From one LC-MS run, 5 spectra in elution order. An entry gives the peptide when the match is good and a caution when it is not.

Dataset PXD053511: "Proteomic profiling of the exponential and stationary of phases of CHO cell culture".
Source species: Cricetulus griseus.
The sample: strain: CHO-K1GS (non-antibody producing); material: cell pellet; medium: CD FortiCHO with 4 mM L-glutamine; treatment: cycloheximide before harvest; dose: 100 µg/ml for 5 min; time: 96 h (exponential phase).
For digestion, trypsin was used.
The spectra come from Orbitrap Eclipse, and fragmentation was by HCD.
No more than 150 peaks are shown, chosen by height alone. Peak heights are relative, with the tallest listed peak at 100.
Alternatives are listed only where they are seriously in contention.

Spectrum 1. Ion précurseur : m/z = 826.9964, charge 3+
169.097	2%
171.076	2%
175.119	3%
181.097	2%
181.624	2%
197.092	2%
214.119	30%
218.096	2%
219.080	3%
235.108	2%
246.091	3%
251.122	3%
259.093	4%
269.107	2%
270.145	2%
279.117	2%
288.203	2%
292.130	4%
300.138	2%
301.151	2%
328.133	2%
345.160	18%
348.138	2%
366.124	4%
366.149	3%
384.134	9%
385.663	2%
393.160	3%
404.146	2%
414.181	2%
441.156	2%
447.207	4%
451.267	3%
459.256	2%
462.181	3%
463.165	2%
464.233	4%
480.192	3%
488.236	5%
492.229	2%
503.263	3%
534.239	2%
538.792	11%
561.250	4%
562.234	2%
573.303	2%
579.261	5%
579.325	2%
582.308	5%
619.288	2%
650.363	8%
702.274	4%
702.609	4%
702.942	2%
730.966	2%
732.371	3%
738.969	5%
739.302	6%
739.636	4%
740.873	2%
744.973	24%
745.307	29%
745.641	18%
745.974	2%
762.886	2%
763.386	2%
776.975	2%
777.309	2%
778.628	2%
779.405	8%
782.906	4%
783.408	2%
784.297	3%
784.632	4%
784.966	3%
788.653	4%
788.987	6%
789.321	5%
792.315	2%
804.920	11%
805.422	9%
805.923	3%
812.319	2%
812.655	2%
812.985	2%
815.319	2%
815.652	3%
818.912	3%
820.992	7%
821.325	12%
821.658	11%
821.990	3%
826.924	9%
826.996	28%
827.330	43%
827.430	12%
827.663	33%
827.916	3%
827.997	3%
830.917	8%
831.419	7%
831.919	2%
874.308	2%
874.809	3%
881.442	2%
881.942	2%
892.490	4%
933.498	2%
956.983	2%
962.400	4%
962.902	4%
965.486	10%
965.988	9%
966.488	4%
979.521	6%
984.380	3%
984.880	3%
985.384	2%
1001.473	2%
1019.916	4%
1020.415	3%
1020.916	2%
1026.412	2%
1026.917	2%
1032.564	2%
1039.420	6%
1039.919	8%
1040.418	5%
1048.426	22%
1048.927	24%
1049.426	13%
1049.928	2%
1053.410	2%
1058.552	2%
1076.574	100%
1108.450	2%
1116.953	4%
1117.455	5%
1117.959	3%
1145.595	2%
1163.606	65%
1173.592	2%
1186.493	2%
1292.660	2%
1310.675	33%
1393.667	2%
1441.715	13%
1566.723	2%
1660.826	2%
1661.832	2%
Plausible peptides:
- DMHGDSEYNIMFGPDIC[+57.0215]GPGTK with a calcium ion in place of two protons (+37.947 Da) (unlocalised) (low, 40%)
What each peak is:
219.080: a2
366.124: b3-H2O
384.134: b3
441.156: b4
459.256: y5
619.288: y6
732.371: y7
744.973: y20^3+
745.307: y20^3+ iso1
745.641: y20^3+ iso2
745.974: y20^3+ iso3
788.653: y21^3+
788.987: y21^3+ iso1
789.321: y21^3+ iso2
820.992: precursor-H2O^3+
821.325: precursor-NH3^3+
821.658: precursor-NH3^3+ iso1
821.990: precursor-NH3^3+ iso2
826.996: precursor^3+
827.330: precursor^3+ iso1
827.663: precursor^3+ iso2
827.997: precursor^3+ iso3
874.308: b15^2+
874.809: b15^2+ iso1
962.400: y17^2+
962.902: y17^2+ iso1
1019.916: y18^2+
1020.415: y18^2+ iso1
1020.916: y18^2+ iso2
1039.420: y10
1040.418: y10 iso1
1048.426: y19^2+
1048.927: y19^2+ iso1
1049.426: y19^2+ iso2
1049.928: y19^2+ iso3
1108.450: y20-NH3^2+
1116.953: y20^2+
1117.455: y20^2+ iso1
1117.959: y20^2+ iso2
1186.493: y11

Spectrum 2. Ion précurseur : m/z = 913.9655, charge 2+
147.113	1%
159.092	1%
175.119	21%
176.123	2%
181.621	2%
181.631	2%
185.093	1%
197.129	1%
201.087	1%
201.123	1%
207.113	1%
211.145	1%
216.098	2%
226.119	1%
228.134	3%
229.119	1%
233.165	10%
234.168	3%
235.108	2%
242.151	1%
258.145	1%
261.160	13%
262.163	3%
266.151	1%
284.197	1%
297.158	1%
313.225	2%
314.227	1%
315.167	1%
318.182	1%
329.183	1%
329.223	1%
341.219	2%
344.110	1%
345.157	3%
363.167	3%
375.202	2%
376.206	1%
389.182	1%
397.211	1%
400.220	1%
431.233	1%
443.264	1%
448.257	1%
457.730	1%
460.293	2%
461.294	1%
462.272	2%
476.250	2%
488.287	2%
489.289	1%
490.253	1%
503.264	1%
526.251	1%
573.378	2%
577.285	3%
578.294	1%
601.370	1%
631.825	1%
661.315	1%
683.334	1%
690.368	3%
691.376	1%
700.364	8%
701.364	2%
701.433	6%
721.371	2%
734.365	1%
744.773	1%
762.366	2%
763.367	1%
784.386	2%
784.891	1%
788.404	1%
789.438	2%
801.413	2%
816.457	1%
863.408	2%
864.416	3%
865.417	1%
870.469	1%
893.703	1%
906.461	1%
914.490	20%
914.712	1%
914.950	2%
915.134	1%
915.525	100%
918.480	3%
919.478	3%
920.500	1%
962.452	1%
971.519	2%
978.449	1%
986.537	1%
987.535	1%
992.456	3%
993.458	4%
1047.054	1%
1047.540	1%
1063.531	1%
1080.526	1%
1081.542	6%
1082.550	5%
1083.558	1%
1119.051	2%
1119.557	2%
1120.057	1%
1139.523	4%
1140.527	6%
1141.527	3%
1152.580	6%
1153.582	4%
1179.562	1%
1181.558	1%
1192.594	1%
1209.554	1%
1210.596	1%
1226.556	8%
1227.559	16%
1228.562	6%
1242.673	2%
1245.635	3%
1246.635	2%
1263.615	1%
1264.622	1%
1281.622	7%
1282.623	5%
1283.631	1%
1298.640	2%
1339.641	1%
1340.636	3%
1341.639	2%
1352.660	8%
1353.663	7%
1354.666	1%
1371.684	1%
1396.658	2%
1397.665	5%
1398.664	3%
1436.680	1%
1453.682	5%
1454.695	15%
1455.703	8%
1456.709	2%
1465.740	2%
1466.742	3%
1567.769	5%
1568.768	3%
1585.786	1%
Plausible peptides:
- LFIGGLSFETTEES[+27.9949]LR (low, 45%)
- LFIGGLSFETT[+27.9949]EESLR (very low, 25%)
- LFIGGLSFET[+27.9949]TEESLR (very low, 15%)
The fragments leave the site open.
What each peak is (best match):
175.119: y1
176.123: y1 iso1
228.134: internal IGG
233.165: a2
234.168: a2 iso1
258.145: internal GLS
261.160: b2
262.163: b2 iso1
315.167: internal GGLS
318.182: internal FIG
341.219: internal IGGL
375.202: internal FIGG
460.293: a5
461.294: a5 iso1
488.287: b5
489.289: b5 iso1
573.378: a6
601.370: b6
661.315: y5
762.366: y6
763.367: y6 iso1
863.408: y7
992.456: y8
993.458: y8 iso1
1139.523: y9
1226.556: y10
1339.641: y11
1396.658: y12
1453.682: y13

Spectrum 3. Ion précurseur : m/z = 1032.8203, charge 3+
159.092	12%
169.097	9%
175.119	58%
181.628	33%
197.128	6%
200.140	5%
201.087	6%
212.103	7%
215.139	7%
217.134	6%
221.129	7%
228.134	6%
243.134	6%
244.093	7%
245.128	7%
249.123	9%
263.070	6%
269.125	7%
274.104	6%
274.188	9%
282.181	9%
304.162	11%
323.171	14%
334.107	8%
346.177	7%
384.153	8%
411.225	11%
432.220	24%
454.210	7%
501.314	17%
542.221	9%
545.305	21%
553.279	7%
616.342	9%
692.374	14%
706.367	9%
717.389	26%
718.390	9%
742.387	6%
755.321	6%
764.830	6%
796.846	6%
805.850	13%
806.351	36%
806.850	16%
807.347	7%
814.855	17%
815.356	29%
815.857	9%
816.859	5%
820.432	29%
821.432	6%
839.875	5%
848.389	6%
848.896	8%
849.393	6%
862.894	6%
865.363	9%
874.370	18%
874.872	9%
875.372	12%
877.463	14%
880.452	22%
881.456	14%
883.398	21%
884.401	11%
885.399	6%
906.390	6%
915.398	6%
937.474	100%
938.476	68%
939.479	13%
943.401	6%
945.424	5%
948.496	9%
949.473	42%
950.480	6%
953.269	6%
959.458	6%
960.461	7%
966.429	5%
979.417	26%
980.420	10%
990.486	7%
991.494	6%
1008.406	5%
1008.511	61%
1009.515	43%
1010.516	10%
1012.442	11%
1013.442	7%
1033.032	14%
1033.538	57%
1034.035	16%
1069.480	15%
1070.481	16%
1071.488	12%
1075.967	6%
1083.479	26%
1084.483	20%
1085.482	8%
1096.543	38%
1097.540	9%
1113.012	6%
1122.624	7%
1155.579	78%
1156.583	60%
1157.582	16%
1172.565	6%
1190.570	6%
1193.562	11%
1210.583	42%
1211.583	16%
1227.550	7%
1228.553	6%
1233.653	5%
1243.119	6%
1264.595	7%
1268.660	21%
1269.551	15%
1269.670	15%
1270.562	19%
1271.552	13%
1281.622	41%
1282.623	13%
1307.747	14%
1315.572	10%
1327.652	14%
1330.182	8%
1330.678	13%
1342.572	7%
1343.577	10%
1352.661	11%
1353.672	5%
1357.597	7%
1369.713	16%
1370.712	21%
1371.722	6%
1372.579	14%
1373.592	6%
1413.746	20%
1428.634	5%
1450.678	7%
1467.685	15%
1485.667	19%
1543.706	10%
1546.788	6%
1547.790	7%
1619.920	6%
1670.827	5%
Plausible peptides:
- AEPPQC[+57.0215]TS[+27.9949]LAWSADGQTLFAGYTDNLVR (low, 45%)
- AEPPQC[+57.0215]T[+27.9949]SLAWSADGQTLFAGYTDNLVR (very low, 25%)
- [+27.9949]-AEPPQC[+57.0215]TSLAWSADGQTLFAGYTDNLVR (very low, 20%)
The fragments leave the site open.
What each peak is (best match):
159.092: imm(W)
175.119: y1
201.087: b2
244.093: internal ADG
274.104: internal SAD
274.188: y2
323.171: internal PPQ
432.220: y7-NH3^2+
501.314: y4
616.342: y5
717.389: y6
718.390: y6 iso1
880.452: y7
881.456: y7 iso1
937.474: y8
938.476: y8 iso1
939.479: y8 iso2
1008.511: y9
1009.515: y9 iso1
1010.516: y9 iso2
1012.442: b9
1013.442: b9 iso1
1083.479: b10
1084.483: b10 iso1
1085.482: b10 iso2
1155.579: y10
1156.583: y10 iso1
1157.582: y10 iso2
1268.660: y11
1269.551: b11
1269.670: y11 iso1
1270.562: b11 iso1
1369.713: y12
1370.712: y12 iso1
1371.722: y12 iso2

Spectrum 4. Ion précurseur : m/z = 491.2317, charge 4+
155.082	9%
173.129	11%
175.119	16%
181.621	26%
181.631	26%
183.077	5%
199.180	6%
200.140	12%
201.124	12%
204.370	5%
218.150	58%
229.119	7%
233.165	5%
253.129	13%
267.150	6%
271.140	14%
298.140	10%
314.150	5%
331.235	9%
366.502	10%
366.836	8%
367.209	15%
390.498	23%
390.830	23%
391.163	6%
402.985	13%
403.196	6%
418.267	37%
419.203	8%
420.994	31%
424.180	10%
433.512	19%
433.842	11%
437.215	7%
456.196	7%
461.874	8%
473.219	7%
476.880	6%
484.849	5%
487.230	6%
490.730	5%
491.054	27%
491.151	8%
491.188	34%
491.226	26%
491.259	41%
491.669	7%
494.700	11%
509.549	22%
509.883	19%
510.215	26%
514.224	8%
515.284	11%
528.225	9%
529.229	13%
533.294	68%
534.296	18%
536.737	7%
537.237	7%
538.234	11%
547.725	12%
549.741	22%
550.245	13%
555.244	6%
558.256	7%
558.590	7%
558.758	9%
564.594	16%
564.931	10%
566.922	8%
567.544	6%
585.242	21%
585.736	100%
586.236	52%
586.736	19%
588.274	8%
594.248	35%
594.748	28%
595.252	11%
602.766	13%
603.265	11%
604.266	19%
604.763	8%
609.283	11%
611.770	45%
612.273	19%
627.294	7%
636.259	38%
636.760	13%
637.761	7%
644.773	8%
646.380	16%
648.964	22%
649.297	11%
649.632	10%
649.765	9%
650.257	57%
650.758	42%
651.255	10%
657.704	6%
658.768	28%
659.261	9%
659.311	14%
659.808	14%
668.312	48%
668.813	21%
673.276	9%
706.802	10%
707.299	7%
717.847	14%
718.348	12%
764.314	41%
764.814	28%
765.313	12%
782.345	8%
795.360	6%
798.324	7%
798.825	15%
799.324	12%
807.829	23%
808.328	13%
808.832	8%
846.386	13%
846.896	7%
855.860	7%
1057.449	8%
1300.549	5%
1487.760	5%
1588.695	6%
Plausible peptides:
- QAAPC[+57.0215]VLFFDELDSIAK with a calcium ion in place of two protons (+37.947 Da); the site is not settled (fairly high, 90%)
What each peak is:
183.077: b2-NH3
200.140: y2-H2O
201.124: y2-NH3
218.150: y2
253.129: b3-H2O
267.150: y5^2+
271.140: b3
331.235: y3
418.267: y4
510.215: b5-H2O
515.284: y5-H2O
528.225: b5
529.229: y9-H2O^2+
533.294: y5
534.296: y5 iso1
538.234: y9^2+
602.766: y10-H2O^2+
603.265: y10-H2O^2+ iso1
609.283: b6-H2O
611.770: y10^2+
612.273: y10^2+ iso1
627.294: b6
646.380: y6
659.311: y11-H2O^2+
659.808: y11-H2O^2+ iso1
668.312: y11^2+
668.813: y11^2+ iso1
717.847: y12^2+
718.348: y12^2+ iso1
846.386: y14^2+
846.896: y14^2+ iso1
1057.449: y9-H2O

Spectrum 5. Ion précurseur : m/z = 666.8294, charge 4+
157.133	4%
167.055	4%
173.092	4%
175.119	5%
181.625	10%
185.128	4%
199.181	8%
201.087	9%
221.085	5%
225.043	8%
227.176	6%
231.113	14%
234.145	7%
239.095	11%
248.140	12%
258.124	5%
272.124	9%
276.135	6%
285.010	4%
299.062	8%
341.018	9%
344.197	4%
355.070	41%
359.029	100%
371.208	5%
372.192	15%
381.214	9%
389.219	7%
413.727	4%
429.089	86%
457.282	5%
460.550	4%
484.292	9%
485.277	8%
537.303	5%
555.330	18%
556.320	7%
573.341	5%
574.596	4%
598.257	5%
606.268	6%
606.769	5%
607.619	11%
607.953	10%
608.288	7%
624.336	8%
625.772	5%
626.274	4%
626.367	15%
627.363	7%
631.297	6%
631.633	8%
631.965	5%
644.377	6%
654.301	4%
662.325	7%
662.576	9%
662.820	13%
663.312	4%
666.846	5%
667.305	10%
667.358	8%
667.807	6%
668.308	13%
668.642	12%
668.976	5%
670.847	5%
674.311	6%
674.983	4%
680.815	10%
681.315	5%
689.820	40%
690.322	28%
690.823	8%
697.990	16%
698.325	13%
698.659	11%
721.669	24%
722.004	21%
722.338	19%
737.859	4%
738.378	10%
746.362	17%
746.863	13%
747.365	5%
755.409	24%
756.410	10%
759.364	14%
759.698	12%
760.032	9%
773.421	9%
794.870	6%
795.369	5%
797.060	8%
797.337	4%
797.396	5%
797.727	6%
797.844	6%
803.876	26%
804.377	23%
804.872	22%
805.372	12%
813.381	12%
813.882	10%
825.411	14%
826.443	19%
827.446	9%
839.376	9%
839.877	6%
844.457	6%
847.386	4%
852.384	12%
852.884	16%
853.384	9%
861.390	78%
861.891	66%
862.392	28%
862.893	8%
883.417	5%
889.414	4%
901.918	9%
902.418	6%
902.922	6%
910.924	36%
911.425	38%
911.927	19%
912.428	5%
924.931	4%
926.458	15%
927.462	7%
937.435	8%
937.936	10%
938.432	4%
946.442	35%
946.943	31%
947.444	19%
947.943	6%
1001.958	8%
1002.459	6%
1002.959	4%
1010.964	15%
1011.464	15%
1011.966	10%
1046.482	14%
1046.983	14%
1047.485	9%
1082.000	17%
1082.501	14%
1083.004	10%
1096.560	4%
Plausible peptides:
- QFLLAAEAVDDIPFGITSNSGVFSK, carrying a calcium ion in place of two protons (+37.947 Da) at an undetermined site (fairly high, 90%)
What each peak is:
157.133: internal LA-CO
173.092: internal AE-CO
185.128: internal LA
199.181: internal LL-CO
201.087: internal AE
227.176: internal LL
234.145: y2
248.140: a2
258.124: b2-H2O
272.124: internal AAE
276.135: b2
371.208: b3-H2O
372.192: b3-NH3
381.214: y3
389.219: b3
484.292: b4-H2O
485.277: b4-NH3
537.303: y5
555.330: b5-H2O
556.320: b5-NH3
573.341: b5
624.336: y6
626.367: b6-H2O
644.377: b6
662.325: precursor-H2O^4+
662.576: precursor-NH3^4+
670.847: y13^2+
738.378: y7
755.409: b7-H2O
756.410: b7-H2O iso1
773.421: b7
794.870: y15-H2O^2+
795.369: y15-H2O^2+ iso1
803.876: y15^2+
804.377: y15^2+ iso1
804.872: y15^2+ iso2
805.372: y15^2+ iso3
825.411: y8
826.443: b8-H2O
827.446: b8-H2O iso1
844.457: b8
852.384: y16-H2O^2+
852.884: y16-NH3^2+
853.384: y16-NH3^2+ iso1
861.390: y16^2+
861.891: y16^2+ iso1
862.392: y16^2+ iso2
862.893: y16^2+ iso3
901.918: y17-H2O^2+
902.418: y17-H2O^2+ iso1
902.922: y17-H2O^2+ iso2
910.924: y17^2+
911.425: y17^2+ iso1
911.927: y17^2+ iso2
912.428: y17^2+ iso3
926.458: y9
927.462: y9 iso1
937.435: y18-H2O^2+
937.936: y18-H2O^2+ iso1
938.432: y18-H2O^2+ iso2
946.442: y18^2+
946.943: y18^2+ iso1
947.444: y18^2+ iso2
947.943: y18^2+ iso3
1001.958: y19-H2O^2+
1002.459: y19-H2O^2+ iso1
1002.959: y19-H2O^2+ iso2
1010.964: y19^2+
1011.464: y19^2+ iso1
1011.966: y19^2+ iso2
1046.482: y20^2+
1046.983: y20^2+ iso1
1047.485: y20^2+ iso2
1082.000: y21^2+
1082.501: y21^2+ iso1
1083.004: y21^2+ iso2
1096.560: y11